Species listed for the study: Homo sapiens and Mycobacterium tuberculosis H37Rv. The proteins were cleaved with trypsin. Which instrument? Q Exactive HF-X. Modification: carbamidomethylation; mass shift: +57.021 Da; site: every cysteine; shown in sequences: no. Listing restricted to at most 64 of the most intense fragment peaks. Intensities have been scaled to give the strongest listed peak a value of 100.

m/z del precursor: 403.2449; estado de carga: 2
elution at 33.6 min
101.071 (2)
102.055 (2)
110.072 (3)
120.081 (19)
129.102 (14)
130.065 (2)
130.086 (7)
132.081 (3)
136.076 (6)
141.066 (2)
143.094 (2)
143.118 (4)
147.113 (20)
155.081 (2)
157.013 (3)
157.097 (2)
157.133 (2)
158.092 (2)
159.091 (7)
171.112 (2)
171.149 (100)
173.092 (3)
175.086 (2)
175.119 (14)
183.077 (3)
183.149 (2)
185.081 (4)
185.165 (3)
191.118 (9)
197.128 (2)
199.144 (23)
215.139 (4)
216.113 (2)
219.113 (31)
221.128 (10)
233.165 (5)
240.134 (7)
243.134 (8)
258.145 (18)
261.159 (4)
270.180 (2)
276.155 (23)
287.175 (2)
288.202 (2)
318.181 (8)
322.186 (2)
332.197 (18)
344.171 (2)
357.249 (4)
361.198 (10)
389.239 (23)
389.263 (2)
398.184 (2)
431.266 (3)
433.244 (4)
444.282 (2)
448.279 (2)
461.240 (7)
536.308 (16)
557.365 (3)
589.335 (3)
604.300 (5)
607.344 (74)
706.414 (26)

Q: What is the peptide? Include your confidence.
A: VVAFLEK [99%]

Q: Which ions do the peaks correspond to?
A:
147.113 → y1
276.155 → y2
389.239 → y3
536.308 → y4
607.344 → y5
706.414 → y6
199.144 → b2
270.180 → b3
129.102 → y1-H2O
130.086 → y1-NH3
258.145 → y2-H2O
589.335 → y5-H2O
171.149 → a2
143.118 → internal-VA-CO
171.112 → internal-VA
191.118 → internal-AF-CO
215.139 → internal-LE-CO
219.113 → internal-AF
233.165 → internal-FL-CO
243.134 → internal-LE
261.159 → internal-FL
318.181 → internal-VAF
332.197 → internal-AFL
431.266 → internal-VAFL
461.240 → internal-AFLE
102.055 → immonium E
120.081 → immonium F

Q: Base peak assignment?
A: That's a2 at m/z 171.149, in other words the first 2 residues (VV), charge 1+, minus CO.

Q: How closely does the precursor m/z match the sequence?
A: The calculated m/z is 403.2445, so the error is +0.9 ppm.

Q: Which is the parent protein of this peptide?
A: Mannose-1-phosphate guanylyltransferase (manB, L7N6A5, Mycobacterium tuberculosis), residues 157 to 163.

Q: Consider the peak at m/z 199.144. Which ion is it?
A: Peak at m/z 199.144, assigned b2: the first 2 residues (VV), charge 1+.